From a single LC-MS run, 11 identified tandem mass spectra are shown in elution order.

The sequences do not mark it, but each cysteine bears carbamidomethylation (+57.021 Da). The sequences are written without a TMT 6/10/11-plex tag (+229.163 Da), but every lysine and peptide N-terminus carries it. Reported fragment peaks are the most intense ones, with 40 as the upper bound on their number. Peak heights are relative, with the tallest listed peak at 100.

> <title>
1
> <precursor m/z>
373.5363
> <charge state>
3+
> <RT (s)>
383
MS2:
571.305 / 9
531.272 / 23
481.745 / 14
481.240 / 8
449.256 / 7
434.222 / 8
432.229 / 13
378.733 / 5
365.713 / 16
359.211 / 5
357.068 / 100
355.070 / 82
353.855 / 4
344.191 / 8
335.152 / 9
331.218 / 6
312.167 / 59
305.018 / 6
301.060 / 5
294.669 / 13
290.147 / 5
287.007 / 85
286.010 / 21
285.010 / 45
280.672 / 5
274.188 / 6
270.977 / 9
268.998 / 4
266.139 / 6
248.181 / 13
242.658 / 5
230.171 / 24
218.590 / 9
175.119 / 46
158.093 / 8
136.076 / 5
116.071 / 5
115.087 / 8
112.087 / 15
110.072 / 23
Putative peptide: SDRPVCR, probability 0.99
Molecular formula: C42[13C]4H80N15[15N]O14S
Monoisotopic mass: 1117.5865 Da
Share of listed intensity explained: 24%
Backbone bonds with an ion: 5 of 6
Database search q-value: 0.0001
Marked peaks: 175.119 -> y1, 230.171 -> tag ion, 531.272 -> y4, 112.087 -> Imm-R-NH3, 432.229 -> b2, 294.669 -> b3++, 571.305 -> b3-NH3, 335.152 -> y2, 158.093 -> y1-NH3, 344.191 -> y5++, 434.222 -> y3, 266.139 -> y4++

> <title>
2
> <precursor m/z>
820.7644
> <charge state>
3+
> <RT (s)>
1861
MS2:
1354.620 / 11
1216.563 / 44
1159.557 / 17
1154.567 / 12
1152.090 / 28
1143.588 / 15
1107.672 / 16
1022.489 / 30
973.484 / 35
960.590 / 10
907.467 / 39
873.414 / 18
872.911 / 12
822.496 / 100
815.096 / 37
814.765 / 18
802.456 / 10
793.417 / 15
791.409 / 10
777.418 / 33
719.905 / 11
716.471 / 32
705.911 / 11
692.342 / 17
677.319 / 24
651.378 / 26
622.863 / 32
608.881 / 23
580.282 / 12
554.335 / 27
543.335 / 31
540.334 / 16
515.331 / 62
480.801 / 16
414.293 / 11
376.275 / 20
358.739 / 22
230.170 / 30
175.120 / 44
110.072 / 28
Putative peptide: KEPFFHGHDNYDQLVR, probability 0.99
Molecular formula: C107[13C]8H168N28[15N]2O30
Monoisotopic mass: 2459.2752 Da
Share of listed intensity explained: 70%
Backbone bonds with an ion: 10 of 15
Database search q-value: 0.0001
Marked peaks: 515.331 -> y4, 1216.563 -> y10, 175.120 -> y1, 907.467 -> y7, 815.096 -> prec-NH3+++, 973.484 -> b12++, 777.418 -> b9++, 716.471 -> b2, 622.863 -> b6++, 230.170 -> tag ion, 1022.489 -> y8, 110.072 -> Imm-H, 554.335 -> b5++, 651.378 -> b7++, 677.319 -> y11++, 358.739 -> b2++, 873.414 -> y14++ iso1, 814.765 -> prec-H2O+++, 1159.557 -> y9, 480.801 -> b4++, 1107.672 -> b5, 1143.588 -> b15++, 793.417 -> y6, 872.911 -> y14++, 580.282 -> y9++, 719.905 -> b8++, 960.590 -> b4

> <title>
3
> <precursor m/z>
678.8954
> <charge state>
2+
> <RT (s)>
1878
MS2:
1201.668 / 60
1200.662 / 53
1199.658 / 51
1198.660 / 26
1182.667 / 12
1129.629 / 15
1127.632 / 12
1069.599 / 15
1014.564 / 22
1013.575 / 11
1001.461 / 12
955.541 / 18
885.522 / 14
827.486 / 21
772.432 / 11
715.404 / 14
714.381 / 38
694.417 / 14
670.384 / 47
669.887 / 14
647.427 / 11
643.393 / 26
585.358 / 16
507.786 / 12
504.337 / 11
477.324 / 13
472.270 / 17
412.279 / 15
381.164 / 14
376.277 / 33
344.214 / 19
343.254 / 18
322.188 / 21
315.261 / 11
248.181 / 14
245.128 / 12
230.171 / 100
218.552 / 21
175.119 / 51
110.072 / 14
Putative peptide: NQLEIQNLR, probability 0.99
Molecular formula: C55[13C]4H102N17[15N]O18
Monoisotopic mass: 1355.7724 Da
Share of listed intensity explained: 42%
Backbone bonds with an ion: 8 of 8
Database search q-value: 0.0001
Marked peaks: 230.171 -> tag ion, 175.119 -> y1, 670.384 -> prec-NH3++, 643.393 -> y5, 827.486 -> b5, 344.214 -> b1, 955.541 -> b6, 472.270 -> b2, 585.358 -> b3, 1069.599 -> b7, 669.887 -> prec-H2O++, 885.522 -> y7, 1182.667 -> b8, 1013.575 -> y8, 772.432 -> y6

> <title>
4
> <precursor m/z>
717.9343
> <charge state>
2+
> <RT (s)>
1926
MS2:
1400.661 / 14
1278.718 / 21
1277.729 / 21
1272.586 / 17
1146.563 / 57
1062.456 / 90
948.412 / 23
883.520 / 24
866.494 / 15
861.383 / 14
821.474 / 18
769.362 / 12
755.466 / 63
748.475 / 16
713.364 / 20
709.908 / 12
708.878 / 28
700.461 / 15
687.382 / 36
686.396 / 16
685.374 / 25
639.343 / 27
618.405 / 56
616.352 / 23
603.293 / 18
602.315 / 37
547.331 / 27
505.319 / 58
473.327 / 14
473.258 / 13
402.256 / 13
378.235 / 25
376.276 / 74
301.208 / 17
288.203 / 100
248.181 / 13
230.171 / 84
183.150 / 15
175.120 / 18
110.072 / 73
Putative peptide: ATAVDIATSK, probability 0.90
Molecular formula: C57[13C]8H113N13[15N]2O20
Monoisotopic mass: 1433.8495 Da
Share of listed intensity explained: 21%
Backbone bonds with an ion: 4 of 9
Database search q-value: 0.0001
Marked peaks: 230.171 -> tag ion, 376.276 -> y1, 687.382 -> b5, 547.331 -> y3-NH3, 301.208 -> b1, 748.475 -> y5, 402.256 -> b2

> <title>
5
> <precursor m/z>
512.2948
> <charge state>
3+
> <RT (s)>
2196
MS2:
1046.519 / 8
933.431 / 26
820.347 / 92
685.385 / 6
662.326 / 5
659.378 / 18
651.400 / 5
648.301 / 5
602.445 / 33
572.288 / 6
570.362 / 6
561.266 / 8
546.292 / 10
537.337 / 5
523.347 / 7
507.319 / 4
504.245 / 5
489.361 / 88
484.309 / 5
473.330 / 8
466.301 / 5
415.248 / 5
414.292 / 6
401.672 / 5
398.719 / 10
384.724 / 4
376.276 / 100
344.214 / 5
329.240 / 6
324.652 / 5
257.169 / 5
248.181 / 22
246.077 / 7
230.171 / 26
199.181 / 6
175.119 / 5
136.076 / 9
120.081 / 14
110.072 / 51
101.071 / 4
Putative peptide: NCGSGDILLK, probability 0.99
Molecular formula: C60[13C]8H117N15[15N]2O20S
Monoisotopic mass: 1533.8591 Da
Share of listed intensity explained: 62%
Backbone bonds with an ion: 8 of 9
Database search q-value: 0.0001
Marked peaks: 376.276 -> y1, 820.347 -> b6, 489.361 -> y2, 602.445 -> y3, 933.431 -> b7, 230.171 -> tag ion, 561.266 -> b3, 1046.519 -> b8, 344.214 -> b1, 648.301 -> b4, 504.245 -> b2, 507.319 -> y8-H2O++

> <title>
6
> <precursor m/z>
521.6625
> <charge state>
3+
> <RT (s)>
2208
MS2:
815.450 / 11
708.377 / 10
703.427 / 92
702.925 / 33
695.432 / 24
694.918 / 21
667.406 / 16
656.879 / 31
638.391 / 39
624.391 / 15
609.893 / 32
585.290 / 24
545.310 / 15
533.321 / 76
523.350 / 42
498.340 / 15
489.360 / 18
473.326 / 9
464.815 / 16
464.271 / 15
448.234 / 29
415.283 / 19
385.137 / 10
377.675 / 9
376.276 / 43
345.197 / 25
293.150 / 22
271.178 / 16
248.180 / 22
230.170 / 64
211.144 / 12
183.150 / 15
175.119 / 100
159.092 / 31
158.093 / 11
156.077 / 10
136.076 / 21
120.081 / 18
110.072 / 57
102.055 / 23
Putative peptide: DSLYKPILR, probability 0.99
Molecular formula: C67[13C]8H125N15[15N]2O18
Monoisotopic mass: 1561.9598 Da
Share of listed intensity explained: 38%
Backbone bonds with an ion: 6 of 8
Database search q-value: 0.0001
Marked peaks: 175.119 -> y1, 533.321 -> b5++, 230.170 -> tag ion, 638.391 -> b7++, 609.893 -> y8++, 345.197 -> b1, 136.076 -> Imm-Y, 271.178 -> y2-NH3, 545.310 -> b3, 498.340 -> y4, 158.093 -> y1-NH3, 708.377 -> b4

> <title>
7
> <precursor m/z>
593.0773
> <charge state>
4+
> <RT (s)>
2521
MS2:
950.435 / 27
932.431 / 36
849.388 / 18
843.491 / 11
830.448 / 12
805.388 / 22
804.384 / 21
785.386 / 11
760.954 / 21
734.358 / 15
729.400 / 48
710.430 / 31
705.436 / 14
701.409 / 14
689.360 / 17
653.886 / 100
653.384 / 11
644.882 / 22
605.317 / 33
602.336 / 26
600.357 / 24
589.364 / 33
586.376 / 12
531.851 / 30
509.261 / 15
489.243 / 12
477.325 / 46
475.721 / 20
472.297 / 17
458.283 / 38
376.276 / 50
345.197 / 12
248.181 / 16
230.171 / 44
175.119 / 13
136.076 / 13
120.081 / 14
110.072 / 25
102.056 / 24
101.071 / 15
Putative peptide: DIM(+15.99)EDTIEDKLDTK, probability 0.99
Molecular formula: C93[13C]12H176N19[15N]3O36S
Monoisotopic mass: 2368.2652 Da
Share of listed intensity explained: 67%
Backbone bonds with an ion: 12 of 13
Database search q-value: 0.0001
Marked peaks: 653.886 -> y7++, 376.276 -> y1, 477.325 -> y2, 230.171 -> tag ion, 458.283 -> b2, 932.431 -> b6-H2O, 605.317 -> b3, 589.364 -> y6++, 710.430 -> y8++, 531.851 -> y5++, 950.435 -> b6, 602.336 -> int(EDK), 102.056 -> Imm-E, 644.882 -> y7-H2O++, 760.954 -> y9++, 849.388 -> b5, 734.358 -> b4, 701.409 -> int(DKLD), 705.436 -> y4, 345.197 -> b1, 586.376 -> int(DKL), 785.386 -> b5-CH4SO

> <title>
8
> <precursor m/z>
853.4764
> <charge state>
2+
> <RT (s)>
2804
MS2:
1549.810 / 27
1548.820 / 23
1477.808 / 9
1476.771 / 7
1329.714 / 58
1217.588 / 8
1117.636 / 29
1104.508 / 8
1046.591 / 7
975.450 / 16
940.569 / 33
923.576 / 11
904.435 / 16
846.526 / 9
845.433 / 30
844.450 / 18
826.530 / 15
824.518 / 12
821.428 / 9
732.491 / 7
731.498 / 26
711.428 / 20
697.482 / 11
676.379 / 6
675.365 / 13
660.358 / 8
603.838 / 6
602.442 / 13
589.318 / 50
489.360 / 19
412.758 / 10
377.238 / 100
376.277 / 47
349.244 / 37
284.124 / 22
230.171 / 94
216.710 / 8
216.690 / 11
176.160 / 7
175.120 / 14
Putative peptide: FPDAAEDELLK, probability 0.99
Molecular formula: C72[13C]8H126N14[15N]2O24
Monoisotopic mass: 1704.9340 Da
Share of listed intensity explained: 63%
Backbone bonds with an ion: 8 of 10
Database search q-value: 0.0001
Marked peaks: 377.238 -> b1, 230.171 -> tag ion, 1329.714 -> y10, 589.318 -> b3, 376.277 -> y1, 349.244 -> a1, 1117.636 -> y8, 731.498 -> y4, 284.124 -> int(PDA), 489.360 -> y2, 975.450 -> b7, 602.442 -> y3, 846.526 -> y5, 1217.588 -> b9, 1104.508 -> b8, 660.358 -> b4, 1046.591 -> y7

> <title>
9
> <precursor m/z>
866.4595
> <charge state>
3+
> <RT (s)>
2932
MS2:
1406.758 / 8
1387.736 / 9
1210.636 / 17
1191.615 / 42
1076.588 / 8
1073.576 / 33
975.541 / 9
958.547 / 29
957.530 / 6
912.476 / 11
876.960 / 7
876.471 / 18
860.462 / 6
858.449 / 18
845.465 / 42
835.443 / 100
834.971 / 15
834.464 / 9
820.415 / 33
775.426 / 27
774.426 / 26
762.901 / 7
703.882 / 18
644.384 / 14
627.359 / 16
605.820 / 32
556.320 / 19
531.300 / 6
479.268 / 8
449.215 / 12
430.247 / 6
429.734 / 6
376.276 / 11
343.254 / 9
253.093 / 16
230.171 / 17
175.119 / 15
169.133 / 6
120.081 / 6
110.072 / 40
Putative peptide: AETLMTVTDPVHDIAFAPNLGR, probability 0.99
Molecular formula: C112[13C]4H186N29[15N]O35S
Monoisotopic mass: 2596.3522 Da
Share of listed intensity explained: 75%
Backbone bonds with an ion: 16 of 21
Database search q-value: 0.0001
Marked peaks: 845.465 -> y8, 1191.615 -> b9, 110.072 -> Imm-H, 1073.576 -> y10, 820.415 -> b13++, 605.820 -> y11++, 958.547 -> y9, 775.426 -> b5, 774.426 -> y7, 556.320 -> y5, 703.882 -> y13++, 876.471 -> b6, 1210.636 -> y11, 230.171 -> tag ion, 627.359 -> y6, 253.093 -> int(HD), 175.119 -> y1, 644.384 -> b4, 449.215 -> int(DPVH), 912.476 -> b15++, 1387.736 -> b11, 975.541 -> b7, 1406.758 -> y13, 1076.588 -> b8, 876.960 -> b14++, 762.901 -> b12++, 430.247 -> b2, 860.462 -> prec-H2O+++, 120.081 -> Imm-F, 957.530 -> b7-H2O, 531.300 -> b3

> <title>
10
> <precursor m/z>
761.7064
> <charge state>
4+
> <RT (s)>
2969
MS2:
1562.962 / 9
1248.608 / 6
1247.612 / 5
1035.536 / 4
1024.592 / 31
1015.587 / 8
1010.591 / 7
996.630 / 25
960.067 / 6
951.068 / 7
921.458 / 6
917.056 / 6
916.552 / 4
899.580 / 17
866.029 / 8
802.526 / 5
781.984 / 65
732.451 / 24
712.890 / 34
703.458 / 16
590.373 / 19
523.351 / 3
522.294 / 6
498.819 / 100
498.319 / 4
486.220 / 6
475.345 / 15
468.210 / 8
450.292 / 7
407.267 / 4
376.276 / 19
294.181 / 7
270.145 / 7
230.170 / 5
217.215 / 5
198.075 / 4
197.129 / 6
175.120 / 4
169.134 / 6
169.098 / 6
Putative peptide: GVAGALRPLLQSAVPATSEPPVLDVK, probability 0.90
Molecular formula: C132[13C]8H237N33[15N]2O39
Monoisotopic mass: 3042.7847 Da
Share of listed intensity explained: 83%
Backbone bonds with an ion: 12 of 25
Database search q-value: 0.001
Marked peaks: 498.819 -> y7++, 781.984 -> b14++, 1024.592 -> b19++, 996.630 -> y7, 732.451 -> b13++, 376.276 -> y1, 590.373 -> y3, 899.580 -> y6, 703.458 -> y4, 475.345 -> y2, 1562.962 -> b14, 866.029 -> b16++, 1015.587 -> b19-H2O++, 270.145 -> int(PAT), 294.181 -> int(PPV), 450.292 -> y6++, 951.068 -> b18-H2O++, 169.134 -> int(VP-CO), 522.294 -> int(PPVLD), 197.129 -> int(VP), 169.098 -> int(PA), 486.220 -> int(PATSE), 917.056 -> b17++ iso1, 960.067 -> b18++, 802.526 -> y5, 230.170 -> tag ion, 916.552 -> b17++, 407.267 -> int(PPVL)

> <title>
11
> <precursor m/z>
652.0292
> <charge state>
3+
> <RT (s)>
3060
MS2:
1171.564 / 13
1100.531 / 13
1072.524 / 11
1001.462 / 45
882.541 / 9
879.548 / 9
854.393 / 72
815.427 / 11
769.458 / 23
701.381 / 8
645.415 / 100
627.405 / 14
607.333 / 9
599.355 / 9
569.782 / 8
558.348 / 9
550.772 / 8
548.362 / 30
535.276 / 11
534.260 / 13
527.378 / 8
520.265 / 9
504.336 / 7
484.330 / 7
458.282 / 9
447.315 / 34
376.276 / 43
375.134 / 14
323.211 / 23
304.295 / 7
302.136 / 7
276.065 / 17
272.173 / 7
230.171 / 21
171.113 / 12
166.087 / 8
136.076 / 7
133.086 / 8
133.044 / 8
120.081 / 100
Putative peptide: LDWGNEQLGLDLVPR, probability 0.90
Molecular formula: C85[13C]4H141N22[15N]O26
Monoisotopic mass: 1953.0523 Da
Share of listed intensity explained: 15%
Backbone bonds with an ion: 8 of 14
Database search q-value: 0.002
Marked peaks: 769.458 -> y7, 230.171 -> tag ion, 815.427 -> b5, 1072.524 -> b7, 882.541 -> y8, 599.355 -> y5, 458.282 -> b2, 701.381 -> b4, 484.330 -> y4, 272.173 -> y2

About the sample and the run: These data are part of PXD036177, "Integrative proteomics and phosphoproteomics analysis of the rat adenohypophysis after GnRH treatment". Sample source (organism): Rattus norvegicus. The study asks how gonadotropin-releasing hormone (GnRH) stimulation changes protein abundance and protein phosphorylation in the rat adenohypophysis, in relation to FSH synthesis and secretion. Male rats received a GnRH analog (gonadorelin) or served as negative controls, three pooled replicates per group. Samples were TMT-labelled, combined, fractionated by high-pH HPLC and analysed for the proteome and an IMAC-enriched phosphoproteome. The protein sample was treated with trypsin for digestion. Tandem mass spectra were obtained on Q Exactive HF by means of HCD fragmentation.